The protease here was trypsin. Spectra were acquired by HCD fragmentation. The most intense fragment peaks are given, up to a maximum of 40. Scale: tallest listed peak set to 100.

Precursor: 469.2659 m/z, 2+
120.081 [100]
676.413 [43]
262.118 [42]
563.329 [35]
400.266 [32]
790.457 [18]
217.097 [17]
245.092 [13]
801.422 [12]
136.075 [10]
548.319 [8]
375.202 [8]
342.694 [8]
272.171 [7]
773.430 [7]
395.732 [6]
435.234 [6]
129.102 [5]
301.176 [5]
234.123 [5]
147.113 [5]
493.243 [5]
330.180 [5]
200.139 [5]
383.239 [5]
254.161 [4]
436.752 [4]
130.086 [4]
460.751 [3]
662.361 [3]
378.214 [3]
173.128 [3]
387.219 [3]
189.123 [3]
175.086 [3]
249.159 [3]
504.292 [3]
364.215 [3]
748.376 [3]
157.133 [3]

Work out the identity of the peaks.
- 147.113: y1 +K
- 400.266: y3 +PR
- 563.329: y4 +Y
- 676.413: y5 +L
- 790.457: y6 +N
- 395.732: y6 2+
- 262.118: b2 +FN
- 375.202: b3 +L
- 129.102: y1-H2O
- 130.086: y1-NH3
- 383.239: y3-NH3
- 773.430: y6-NH3
- 387.219: y6-NH3 2+
- 245.092: b2-NH3
- 234.123: a2
- 460.751: precursor-NH3 2+
- 254.161: int PR
- 120.081: imm. F
- 136.075: imm. Y

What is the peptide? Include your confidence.
FNLYPRK, 99%

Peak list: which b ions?
b2 and b3.

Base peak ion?
m/z 120.081 is assigned as imm. F, that is, the immonium ion of phenylalanine.